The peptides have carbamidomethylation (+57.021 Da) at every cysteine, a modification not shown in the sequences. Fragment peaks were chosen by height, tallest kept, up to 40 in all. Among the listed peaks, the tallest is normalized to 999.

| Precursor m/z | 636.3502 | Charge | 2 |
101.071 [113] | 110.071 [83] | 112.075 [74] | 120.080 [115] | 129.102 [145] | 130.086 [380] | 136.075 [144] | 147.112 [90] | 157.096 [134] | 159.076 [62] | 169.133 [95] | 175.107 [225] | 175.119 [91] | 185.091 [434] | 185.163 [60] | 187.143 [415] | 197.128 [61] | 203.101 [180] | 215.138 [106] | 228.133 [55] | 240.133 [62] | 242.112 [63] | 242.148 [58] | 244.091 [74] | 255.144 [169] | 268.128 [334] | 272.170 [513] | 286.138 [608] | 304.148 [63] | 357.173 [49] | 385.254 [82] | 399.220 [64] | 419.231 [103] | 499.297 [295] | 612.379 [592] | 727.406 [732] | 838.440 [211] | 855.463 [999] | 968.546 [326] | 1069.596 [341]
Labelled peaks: 855.463 = b_9, 727.406 = b_8, 968.546 = b_10, 838.440 = b_9-NH3, 101.071 = Imm-Q, 175.119 = y_1, 399.220 = b_4, 185.163 = a_2
Call: LVADGIASQLER
Match probability: 40%
Could also be: KQFRSAHLER 15%; something unlisted 45%
The fragments do not clearly separate these candidates.
Neutral mass: 1270.686 Da

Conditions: Enzyme used for proteolysis: trypsin. Data acquired on Q Exactive. Peaks come from MaxQuant's processed lists, in which most multiply charged fragments are given as 1+.